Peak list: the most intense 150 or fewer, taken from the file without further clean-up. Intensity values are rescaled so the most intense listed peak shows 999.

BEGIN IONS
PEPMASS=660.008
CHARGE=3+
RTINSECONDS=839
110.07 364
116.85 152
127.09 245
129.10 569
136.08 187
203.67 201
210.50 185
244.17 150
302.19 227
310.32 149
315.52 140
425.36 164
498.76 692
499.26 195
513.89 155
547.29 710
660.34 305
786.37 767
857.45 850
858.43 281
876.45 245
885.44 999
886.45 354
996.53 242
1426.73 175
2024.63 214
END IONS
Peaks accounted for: 885.44 = b8 | 857.45 = a8 | 786.37 = b7 | 547.29 = y10^2+ | 498.76 = y9^2+ | 996.53 = y9 | 499.26 = y9^2+ isotope
ID: LSNRDEAVPPPSTGERPR (tentative)
Precursor neutral mass: 1977.002 Da

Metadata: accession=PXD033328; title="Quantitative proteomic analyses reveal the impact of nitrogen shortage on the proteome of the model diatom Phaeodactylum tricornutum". The sample analysed here came from Phaeodactylum tricornutum. The sample: strain: Pt1 CCMP2561; material: cells; time: 7 days. Enzymatic digestion was performed using trypsin. How were the spectra acquired? On Q Exactive HF, using HCD.